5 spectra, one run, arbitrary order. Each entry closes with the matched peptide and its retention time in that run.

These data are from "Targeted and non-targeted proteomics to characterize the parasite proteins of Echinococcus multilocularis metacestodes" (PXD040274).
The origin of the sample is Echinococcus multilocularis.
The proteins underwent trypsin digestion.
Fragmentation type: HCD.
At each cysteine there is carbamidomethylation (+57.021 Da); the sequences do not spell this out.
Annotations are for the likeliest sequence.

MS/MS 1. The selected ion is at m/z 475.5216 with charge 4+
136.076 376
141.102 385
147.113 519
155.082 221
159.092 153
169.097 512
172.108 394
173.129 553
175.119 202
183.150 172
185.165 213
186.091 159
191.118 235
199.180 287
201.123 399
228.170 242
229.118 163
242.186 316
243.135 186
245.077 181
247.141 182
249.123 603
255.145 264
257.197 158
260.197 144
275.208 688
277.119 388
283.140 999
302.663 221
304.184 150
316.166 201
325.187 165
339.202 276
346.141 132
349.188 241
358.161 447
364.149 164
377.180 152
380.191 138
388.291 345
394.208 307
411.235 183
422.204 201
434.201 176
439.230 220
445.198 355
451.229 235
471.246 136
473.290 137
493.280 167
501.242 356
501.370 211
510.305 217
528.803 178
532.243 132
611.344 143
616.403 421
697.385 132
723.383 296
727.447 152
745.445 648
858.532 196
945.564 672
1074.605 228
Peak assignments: 147.113 (y1); 275.208 (y2); 388.291 (y3); 616.403 (y5); 745.445 (y6); 858.532 (y7); 945.564 (y8); 473.290 (y8^2); 1074.605 (y9); 611.344 (y10^2); 228.170 (b2); 510.305 (b5); 304.184 (b6^2); 257.197 (y2-H2O); 528.803 (y9-H2O^2); 493.280 (b5-NH3); 247.141 (b5-NH3^2); 283.140 (PGQ internal); 316.166 (PAF internal); 346.141 (FES-H2O internal); 358.161 (LED internal); 364.149 (FES internal); 380.191 (PGQP internal); 411.235 (KPGQ internal); 451.229 (PGQPA internal); 471.246 (LEDI internal); 532.243 (PAFES internal)
Sequences that fit:
  VKPGQPAFESLEDIIKK [almost certain]
Recorded at 35.0 min

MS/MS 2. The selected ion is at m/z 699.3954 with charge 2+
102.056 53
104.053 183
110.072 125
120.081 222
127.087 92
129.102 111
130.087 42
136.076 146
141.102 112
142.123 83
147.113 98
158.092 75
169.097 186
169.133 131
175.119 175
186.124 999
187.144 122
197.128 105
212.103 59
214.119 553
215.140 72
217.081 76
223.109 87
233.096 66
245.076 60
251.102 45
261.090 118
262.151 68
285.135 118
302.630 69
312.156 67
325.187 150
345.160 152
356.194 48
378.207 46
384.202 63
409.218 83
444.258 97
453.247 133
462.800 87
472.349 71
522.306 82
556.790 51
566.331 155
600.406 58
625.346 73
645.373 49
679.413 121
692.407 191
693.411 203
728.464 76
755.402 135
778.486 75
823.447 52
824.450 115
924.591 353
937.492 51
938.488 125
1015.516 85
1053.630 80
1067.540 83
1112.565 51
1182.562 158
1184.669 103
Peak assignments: 147.113 (y1); 472.349 (y4); 600.406 (y5); 728.464 (y6); 924.591 (y8); 462.800 (y8^2); 1053.630 (y9); 1184.669 (y10); 214.119 (b2); 345.160 (b3); 129.102 (y1-H2O); 130.087 (y1-NH3); 186.124 (a2); 325.187 (PVQ internal); 356.194 (VQQ internal); 453.247 (PVQQ internal); 566.331 (PVQQL internal); 679.413 (PVQQLL internal); 102.056 (E immonium); 104.053 (M immonium)
Sequences that fit:
  NVMEPVQQLLVK [almost certain]
Recorded at 36.2 min

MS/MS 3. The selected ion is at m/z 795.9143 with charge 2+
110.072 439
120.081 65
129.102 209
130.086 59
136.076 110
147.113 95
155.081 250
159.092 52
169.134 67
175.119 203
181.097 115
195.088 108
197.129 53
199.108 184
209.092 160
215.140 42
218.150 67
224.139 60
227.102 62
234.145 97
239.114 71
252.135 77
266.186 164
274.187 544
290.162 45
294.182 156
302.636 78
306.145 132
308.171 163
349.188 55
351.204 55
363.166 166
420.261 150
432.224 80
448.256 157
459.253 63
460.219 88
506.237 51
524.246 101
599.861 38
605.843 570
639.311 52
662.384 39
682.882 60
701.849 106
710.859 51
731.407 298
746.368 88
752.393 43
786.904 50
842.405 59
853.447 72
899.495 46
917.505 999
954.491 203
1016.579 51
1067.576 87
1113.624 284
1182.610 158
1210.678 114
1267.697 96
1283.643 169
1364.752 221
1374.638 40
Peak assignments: 175.119 (y1); 274.187 (y2); 639.311 (y5); 752.393 (y6); 853.447 (y7); 954.491 (y8); 1067.576 (y9); 1182.610 (y10); 1283.643 (y11); 710.859 (y12^2); 308.171 (b3); 524.246 (b5); 701.849 (y12-H2O^2); 290.162 (b3-H2O); 506.237 (b5-H2O); 786.904 (prec-H2O^2); 110.072 (H immonium); 136.076 (Y immonium)
Sequences that fit:
  LGHTDITTISYDVR [almost certain]
Recorded at 28.0 min

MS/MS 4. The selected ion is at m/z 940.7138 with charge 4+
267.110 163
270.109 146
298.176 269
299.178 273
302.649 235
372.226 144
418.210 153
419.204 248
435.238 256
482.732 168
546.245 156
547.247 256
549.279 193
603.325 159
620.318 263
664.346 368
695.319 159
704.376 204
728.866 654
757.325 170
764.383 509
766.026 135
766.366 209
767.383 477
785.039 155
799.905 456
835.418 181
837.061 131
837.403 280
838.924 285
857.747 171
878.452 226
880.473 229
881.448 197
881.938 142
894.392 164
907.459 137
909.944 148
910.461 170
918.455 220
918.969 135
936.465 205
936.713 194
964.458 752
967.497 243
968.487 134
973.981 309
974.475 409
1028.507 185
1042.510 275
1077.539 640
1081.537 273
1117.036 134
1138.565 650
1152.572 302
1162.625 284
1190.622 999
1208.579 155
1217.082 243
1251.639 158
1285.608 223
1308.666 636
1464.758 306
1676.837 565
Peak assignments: 435.238 (y3); 549.279 (y4); 620.318 (y5); 767.383 (y6); 880.473 (y7); 967.497 (y8); 1081.537 (y9); 1138.565 (y10); 1251.639 (y11); 1308.666 (y12); 1464.758 (y14); 1676.837 (y16); 838.924 (y16^2); 907.459 (y17^2); 1117.036 (y21^2); 1152.572 (y22^2); 1217.082 (y23^2); 1285.608 (y24^2); 419.204 (b3); 603.325 (b5); 704.376 (b6); 835.418 (b7); 418.210 (b7^2); 964.458 (b8); 482.732 (b8^2); 1077.539 (b9); 1190.622 (b10); 664.346 (b11^2); 728.866 (b12^2); 764.383 (b13^2); 799.905 (b14^2); 909.944 (b16^2); 973.981 (b17^2); 1042.510 (b18^2); 766.026 (b20^3); 785.039 (b21^3); 837.061 (b23^3); 1208.579 (y23-NH3^2); 1162.625 (a10); 936.465 (prec-NH3^4); 267.110 (HE internal); 270.109 (PDG internal); 766.366 (b20^3 13C); 936.713 (prec-NH3^4 13C); 974.475 (b17^2 13C)
Sequences that fit:
  RFDALTMELLHEAAYGQHPDGVGLGNSLFANPYR [almost certain]
Recorded at 44.9 min

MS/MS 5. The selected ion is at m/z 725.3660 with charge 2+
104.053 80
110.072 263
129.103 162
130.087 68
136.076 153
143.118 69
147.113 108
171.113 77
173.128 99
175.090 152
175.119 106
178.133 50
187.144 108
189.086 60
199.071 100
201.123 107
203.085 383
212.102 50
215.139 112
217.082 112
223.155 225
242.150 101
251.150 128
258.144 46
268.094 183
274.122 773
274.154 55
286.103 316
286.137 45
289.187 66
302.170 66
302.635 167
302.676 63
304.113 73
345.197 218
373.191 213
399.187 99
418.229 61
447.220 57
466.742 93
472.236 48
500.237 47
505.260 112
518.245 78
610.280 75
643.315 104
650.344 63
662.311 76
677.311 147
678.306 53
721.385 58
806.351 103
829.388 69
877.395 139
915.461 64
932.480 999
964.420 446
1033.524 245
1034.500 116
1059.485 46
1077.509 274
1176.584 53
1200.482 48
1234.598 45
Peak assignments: 175.119 (y1); 650.344 (y6); 721.385 (y7); 932.480 (y9); 466.742 (y9^2); 1033.524 (y10); 217.082 (b2); 304.113 (b3); 518.245 (b5); 915.461 (y9-NH3); 199.071 (b2-H2O); 286.103 (b3-H2O); 399.187 (b4-H2O); 500.237 (b5-H2O); 189.086 (a2); 302.170 (TSL internal)
Sequences that fit:
  DTSLTPNASSTLSR [almost certain]
Another precursor seems to contribute: MAAVISAEGDSEAAK (2+, m/z 725.35): 147.113 (y1); 203.085 (b2); 274.122 (b3); 289.187 (y3); 373.191 (b4); 418.229 (y4); 505.260 (y5); 677.311 (y7); 806.351 (y8); 877.395 (y9); 964.420 (y10); 1077.509 (y11)
Recorded at 23.3 min